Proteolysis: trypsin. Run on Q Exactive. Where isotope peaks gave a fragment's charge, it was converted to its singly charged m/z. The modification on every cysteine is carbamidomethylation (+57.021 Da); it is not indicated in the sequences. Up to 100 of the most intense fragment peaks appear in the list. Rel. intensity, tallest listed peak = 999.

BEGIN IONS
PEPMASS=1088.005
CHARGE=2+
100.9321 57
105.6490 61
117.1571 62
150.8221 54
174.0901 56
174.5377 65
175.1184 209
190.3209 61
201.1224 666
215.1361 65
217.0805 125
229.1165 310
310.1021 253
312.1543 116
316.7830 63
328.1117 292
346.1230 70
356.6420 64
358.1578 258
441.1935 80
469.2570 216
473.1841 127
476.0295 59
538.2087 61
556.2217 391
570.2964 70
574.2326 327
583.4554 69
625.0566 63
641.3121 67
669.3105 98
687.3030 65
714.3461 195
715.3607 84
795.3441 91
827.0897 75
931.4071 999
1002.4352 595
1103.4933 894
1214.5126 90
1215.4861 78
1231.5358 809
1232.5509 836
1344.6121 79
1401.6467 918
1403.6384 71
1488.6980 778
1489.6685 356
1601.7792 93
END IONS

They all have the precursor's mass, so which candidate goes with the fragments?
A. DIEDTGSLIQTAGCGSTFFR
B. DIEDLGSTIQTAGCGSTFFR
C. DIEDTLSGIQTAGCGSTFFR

Option C, DIEDTLSGIQTAGCGSTFFR. Matched ions (b and y): 14 for A, 12 for B and 16 for C.

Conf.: high
Peak annotations: 175.1184 = y1; 469.2570 = y3; 570.2964 = y4; 714.3461 = y6; 931.4071 = y8; 1002.4352 = y9; 1103.4933 = y10; 1231.5358 = y11; 1344.6121 = y12; 1401.6467 = y13; 1488.6980 = y14; 1601.7792 = y15; 229.1165 = b2; 358.1578 = b3; 473.1841 = b4; 574.2326 = b5; 687.3030 = b6; 1214.5126 = y11-NH3; 556.2217 = b5-H2O; 669.3105 = b6-H2O; 201.1224 = a2; 215.1361 = TL internal; 217.0805 = DT internal; 328.1117 = EDT-H2O internal; 346.1230 = EDT internal